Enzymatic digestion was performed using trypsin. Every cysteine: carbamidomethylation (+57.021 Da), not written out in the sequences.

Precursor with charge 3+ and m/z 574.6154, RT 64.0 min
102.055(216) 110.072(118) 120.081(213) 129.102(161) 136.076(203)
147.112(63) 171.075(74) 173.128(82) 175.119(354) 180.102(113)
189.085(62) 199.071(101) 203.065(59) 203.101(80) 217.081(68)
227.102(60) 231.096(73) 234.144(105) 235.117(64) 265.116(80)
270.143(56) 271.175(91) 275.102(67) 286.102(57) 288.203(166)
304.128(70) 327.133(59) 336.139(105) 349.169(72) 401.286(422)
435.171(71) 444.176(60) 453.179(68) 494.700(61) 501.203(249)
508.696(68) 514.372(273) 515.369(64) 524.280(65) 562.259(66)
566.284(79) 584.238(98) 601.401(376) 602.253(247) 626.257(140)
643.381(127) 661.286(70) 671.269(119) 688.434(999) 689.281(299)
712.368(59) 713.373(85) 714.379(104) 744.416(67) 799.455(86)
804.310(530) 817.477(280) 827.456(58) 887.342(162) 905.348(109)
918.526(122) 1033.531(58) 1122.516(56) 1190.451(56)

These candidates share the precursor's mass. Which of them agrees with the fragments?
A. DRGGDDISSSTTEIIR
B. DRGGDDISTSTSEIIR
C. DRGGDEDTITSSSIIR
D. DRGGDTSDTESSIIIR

D - DRGGDTSDTESSIIIR.

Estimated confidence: 99%
Matched peaks:
102.06	imm. E
171.08	internal TS-H2O
175.12	y1
189.09	internal TS
199.07	internal DT-H2O
203.07	internal SD
203.10	internal TE-CO
217.08	internal DT
231.10	internal TE
271.18	y2-NH3
288.20	y2
336.14	b7-H2O²⁺
401.29	y3
444.18	b9-H2O²⁺
453.18	b9²⁺
501.20	b5
508.70	b10-H2O²⁺
514.37	y4
584.24	b6-H2O
601.40	y5
602.25	b6
661.29	b13²⁺
671.27	b7-H2O
688.43	y6
689.28	b7
804.31	b8
817.48	y7
887.34	b9-H2O
905.35	b9
918.53	y8
1190.45	b12-H2O